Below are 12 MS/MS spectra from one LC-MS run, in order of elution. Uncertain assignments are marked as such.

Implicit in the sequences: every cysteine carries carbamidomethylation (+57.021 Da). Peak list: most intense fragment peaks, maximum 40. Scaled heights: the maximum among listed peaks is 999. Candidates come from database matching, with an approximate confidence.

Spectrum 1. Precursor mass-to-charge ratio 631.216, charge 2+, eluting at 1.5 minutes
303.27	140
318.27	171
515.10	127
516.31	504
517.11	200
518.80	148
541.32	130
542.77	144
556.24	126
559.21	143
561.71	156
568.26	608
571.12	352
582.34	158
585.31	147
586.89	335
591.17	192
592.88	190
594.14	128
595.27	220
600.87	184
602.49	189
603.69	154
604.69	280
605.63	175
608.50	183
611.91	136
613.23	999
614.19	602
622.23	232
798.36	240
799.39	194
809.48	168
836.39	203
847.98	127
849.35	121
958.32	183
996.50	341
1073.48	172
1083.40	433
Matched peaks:
582.34 y4
622.23 parent-H2O++
798.36 y6
836.39 b7
958.32 y7
996.50 b8
1073.48 y8
1083.40 b9
Match: TSDCSERCSC
Est. probability: 0.99
Bond coverage: 7 of 9
Precursor neutral mass: 1260.417 Da
Cleavage: one end was not made by the enzyme

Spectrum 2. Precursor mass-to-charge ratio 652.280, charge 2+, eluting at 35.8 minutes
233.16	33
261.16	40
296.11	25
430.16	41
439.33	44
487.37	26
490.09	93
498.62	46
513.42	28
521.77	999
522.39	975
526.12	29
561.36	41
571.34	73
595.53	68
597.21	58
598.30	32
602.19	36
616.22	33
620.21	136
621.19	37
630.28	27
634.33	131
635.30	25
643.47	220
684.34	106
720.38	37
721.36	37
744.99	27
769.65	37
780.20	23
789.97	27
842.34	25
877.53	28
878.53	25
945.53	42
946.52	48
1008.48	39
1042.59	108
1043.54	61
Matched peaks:
296.11 y3
597.21 y6
602.19 b6-H2O
620.21 b6
621.19 b6 isotope
643.47 parent-H2O++
684.34 y7
842.34 y9
1008.48 b10
Match: ISCTGTSSDVGGY
Est. probability: 0.85
Runners-up: something unlisted, 0.15
Bond coverage: 4 of 12
Precursor neutral mass: 1302.545 Da
Cleavage: one end was not made by the enzyme

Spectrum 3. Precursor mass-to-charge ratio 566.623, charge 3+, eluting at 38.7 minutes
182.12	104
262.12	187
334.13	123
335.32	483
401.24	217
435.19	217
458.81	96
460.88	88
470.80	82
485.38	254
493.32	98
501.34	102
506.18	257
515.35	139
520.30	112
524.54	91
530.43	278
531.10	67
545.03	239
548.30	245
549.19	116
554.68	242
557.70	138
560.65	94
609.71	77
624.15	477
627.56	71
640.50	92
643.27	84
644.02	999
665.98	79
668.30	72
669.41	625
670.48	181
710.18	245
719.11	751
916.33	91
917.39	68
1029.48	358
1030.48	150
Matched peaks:
262.12 b2
335.32 y6++ or a3
401.24 b7++
458.81 b8++
485.38 y4
506.18 b9-H2O++
515.35 b9++
560.65 parent-H2O+++
609.71 y11-H2O++
668.30 y12++
669.41 y6
670.48 y6 isotope
719.11 y13++
916.33 b8
917.39 b8 isotope
1029.48 b9
1030.48 b9 isotope
Match: TCTVTHTDLPSPLKQ
Est. probability: 0.90
Bond coverage: 6 of 14
Precursor neutral mass: 1696.847 Da
Cleavage: one end was not made by the enzyme

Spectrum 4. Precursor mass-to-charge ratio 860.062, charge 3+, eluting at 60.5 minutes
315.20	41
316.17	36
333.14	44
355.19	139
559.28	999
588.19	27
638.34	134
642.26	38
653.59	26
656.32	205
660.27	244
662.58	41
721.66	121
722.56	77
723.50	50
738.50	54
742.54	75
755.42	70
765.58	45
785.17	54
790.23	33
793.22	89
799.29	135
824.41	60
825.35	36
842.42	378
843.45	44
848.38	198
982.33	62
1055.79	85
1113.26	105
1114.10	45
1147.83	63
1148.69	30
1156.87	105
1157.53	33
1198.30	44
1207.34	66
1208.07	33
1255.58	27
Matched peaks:
662.58 b12++
799.29 b21-H2O+++
842.42 y14++
1055.79 b18++
1113.26 b19++
1156.87 b20++
1207.34 b21++
1255.58 y10
Match: VDDVEVHTAQTQPREEQ[Deamidated]FNSTF
Est. probability: 0.30
Runners-up: VDDVEVHTAQ[Deamidated]TQPREEQFNSTF, 0.25; VDDVEVHTAQTQPREEQFN[Deamidated]STF, 0.15; VDDVEVHTAQTQ[Deamidated]PREEQFNSTF, 0.10; something unlisted, 0.20
Same sequence; the site is what is uncertain.
Precursor neutral mass: 2577.164 Da

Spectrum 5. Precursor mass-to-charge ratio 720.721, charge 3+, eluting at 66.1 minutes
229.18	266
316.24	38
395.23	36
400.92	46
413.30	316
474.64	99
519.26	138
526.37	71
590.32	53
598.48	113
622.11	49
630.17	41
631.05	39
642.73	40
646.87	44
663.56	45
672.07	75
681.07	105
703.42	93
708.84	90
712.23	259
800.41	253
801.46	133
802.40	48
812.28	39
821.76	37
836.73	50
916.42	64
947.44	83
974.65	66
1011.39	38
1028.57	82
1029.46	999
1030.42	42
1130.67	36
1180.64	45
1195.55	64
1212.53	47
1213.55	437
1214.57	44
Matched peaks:
400.92 y8++
474.64 y9++
598.48 b11-H2O++
681.07 b12++
800.41 y8
801.46 y8 isotope
916.42 b8
947.44 y9
1011.39 b9-H2O
1029.46 b9
1030.42 b9 isotope
1195.55 b11-H2O
1213.55 b11
1214.57 b11 isotope
Match: HYTIEASNLALFGERLGLVG
Est. probability: 0.25
Runners-up: RRQEKLEVSSM[Oxidation]KLQDSPL, 0.15; something unlisted, 0.60
More than one peptide fits the precursor and some of the fragments.
Precursor neutral mass: 2159.141 Da

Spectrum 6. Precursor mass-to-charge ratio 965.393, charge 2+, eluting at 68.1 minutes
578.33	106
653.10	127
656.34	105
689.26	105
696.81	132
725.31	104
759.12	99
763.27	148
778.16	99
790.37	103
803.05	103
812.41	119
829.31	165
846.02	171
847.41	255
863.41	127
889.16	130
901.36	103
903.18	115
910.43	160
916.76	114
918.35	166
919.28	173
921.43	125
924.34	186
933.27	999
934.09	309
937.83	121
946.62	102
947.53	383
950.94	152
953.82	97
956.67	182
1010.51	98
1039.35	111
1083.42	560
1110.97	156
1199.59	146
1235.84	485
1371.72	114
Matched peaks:
829.31 b9-H2O
847.41 b9
956.67 parent-H2O++
1083.42 y11
Match: MICAGASGVSSCM[Oxidation]GDSGGPL
Est. probability: 0.60
Runners-up: something unlisted, 0.40
Precursor neutral mass: 1928.771 Da

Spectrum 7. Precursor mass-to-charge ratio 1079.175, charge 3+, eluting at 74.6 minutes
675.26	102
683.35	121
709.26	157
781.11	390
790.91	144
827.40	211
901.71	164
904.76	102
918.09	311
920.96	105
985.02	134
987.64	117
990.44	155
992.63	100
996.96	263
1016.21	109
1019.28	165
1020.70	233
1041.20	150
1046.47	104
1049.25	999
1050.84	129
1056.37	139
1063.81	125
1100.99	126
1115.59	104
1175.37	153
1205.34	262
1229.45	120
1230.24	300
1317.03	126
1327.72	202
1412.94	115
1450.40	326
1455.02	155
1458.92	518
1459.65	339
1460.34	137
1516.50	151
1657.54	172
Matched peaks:
709.26 b8-NH3
781.11 b16-H2O++
827.40 b9
1063.81 y20++ or b22-H2O++
1229.45 b25++
1455.02 y29++
1458.92 b30++
Match: TQPPSASGTPGQRVTISCSGSSSNIGSNTVNW selected as M+1
Est. probability: 0.15
Runners-up: TQPPSASGTPGQRVTISCSGSSSNIGSNTVN[Deamidated]W, 0.10; TQPPSASGTPGQRVTISCSGSSSNIGSN[Deamidated]TVNW, 0.10; TQPPSASGTPGQRVTISCSGSSSN[Deamidated]IGSNTVNW, 0.10; something unlisted, 0.55
Precursor neutral mass: 3234.503 Da (M+1 peak)

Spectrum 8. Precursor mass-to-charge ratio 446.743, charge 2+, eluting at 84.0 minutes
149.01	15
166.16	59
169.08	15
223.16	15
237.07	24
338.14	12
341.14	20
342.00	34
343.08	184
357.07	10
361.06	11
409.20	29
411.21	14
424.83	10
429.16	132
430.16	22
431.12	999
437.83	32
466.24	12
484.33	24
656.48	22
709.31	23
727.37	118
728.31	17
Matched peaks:
166.16 y1
237.07 y2
338.14 y3
409.20 y4
437.83 parent-H2O++
466.24 b5-H2O
484.33 b5
656.48 b7
709.31 b8-H2O
727.37 b8
728.31 b8 isotope
Match: SPVSIATAF
Est. probability: 0.90
Bond coverage: 4 of 8
Precursor neutral mass: 891.471 Da

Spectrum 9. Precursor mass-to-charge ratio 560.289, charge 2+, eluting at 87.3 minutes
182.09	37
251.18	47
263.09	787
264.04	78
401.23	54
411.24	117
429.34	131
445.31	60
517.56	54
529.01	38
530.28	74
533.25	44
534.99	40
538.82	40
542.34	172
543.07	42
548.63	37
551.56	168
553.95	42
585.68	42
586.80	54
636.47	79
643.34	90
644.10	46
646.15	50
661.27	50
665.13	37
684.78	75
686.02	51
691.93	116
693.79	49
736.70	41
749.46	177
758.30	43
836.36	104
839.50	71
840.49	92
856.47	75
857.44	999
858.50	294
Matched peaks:
263.09 y2
411.24 b5-NH3
445.31 y4-H2O
542.34 b6
551.56 parent-H2O++
749.46 y7
758.30 b8
836.36 y8
839.50 b9-H2O
840.49 b9-NH3
857.44 b9
858.50 b9 isotope
Match: ALVSGNN[Deamidated]TVPF
Est. probability: 0.75
Runners-up: ALVSGN[Deamidated]NTVPF, 0.25
Same sequence; the site is what is uncertain.
Precursor neutral mass: 1118.563 Da

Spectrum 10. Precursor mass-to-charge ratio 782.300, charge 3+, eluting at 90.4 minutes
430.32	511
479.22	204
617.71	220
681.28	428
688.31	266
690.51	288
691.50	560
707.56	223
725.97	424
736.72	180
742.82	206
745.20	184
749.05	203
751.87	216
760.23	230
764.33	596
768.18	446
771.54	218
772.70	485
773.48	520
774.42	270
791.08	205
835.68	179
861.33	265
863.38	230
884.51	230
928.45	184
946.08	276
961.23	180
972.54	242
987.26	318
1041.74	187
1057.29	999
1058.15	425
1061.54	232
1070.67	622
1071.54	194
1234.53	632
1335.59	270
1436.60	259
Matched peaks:
430.32 y3-H2O
961.23 b8-NH3
1061.54 b19-H2O++
1070.67 b19++
Match: DNDNDKFEGNCAEQDGSGWW selected as M+1
Est. probability: 0.55
Runners-up: something unlisted, 0.45
Precursor neutral mass: 2343.878 Da (M+1 peak)

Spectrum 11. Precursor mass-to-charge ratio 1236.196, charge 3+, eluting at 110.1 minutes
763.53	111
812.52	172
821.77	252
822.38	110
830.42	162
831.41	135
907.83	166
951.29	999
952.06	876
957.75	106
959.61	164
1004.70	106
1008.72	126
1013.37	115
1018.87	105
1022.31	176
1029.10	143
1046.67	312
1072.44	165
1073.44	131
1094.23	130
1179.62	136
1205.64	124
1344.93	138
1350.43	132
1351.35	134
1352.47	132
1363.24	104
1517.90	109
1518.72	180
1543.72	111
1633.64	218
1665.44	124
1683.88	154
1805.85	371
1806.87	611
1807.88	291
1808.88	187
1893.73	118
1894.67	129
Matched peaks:
812.52 b7-H2O or b14-H2O++
821.77 b14++
830.42 b7
907.83 b16++
959.61 b8
1013.37 b18-H2O++ or b18-NH3++
1022.31 b18++
1072.44 b9
1073.44 b9 isotope
1350.43 y11
1351.35 y11 isotope
1517.90 b27++
1893.73 y16
1894.67 y16 isotope
Match: KCDPTEVELDNQIVTATQSNICDEDSATETCY
Est. probability: 0.90
Bond coverage: 8 of 31
Precursor neutral mass: 3705.566 Da
Cleavage: one end was not made by the enzyme

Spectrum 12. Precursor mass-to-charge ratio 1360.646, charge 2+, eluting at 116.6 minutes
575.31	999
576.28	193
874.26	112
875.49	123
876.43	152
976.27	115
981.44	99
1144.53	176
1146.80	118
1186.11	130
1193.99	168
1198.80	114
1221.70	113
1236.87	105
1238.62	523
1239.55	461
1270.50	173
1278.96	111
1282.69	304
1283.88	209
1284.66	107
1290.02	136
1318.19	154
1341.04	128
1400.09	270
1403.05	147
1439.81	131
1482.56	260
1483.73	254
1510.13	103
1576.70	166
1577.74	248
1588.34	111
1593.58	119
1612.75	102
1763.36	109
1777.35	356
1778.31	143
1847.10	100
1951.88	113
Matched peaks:
575.31 y5
576.28 y5 isotope
976.27 y19++
981.44 y9
1144.53 b12
1238.62 y11
1239.55 y11 isotope
1482.56 b16
1483.73 b16 isotope
1576.70 y15
Match: GPDACGVISATDGPLAPCHGLVPPAQY
Est. probability: 0.90
Bond coverage: 5 of 26
Precursor neutral mass: 2719.277 Da
Cleavage: one end was not made by the enzyme

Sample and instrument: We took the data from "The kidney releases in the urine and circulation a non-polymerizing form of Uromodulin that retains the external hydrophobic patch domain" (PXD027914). The analysed material came from Homo sapiens. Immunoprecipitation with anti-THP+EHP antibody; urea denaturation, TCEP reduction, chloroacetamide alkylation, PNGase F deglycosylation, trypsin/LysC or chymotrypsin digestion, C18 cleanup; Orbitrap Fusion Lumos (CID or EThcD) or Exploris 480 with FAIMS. Sample details: method: Orbitrap Fusion Lumos, chymotrypsin digest, CID. Enzyme: chymotrypsin. Fragmentation method: CID. MS2 resolution: low (0.5 m/z tolerance).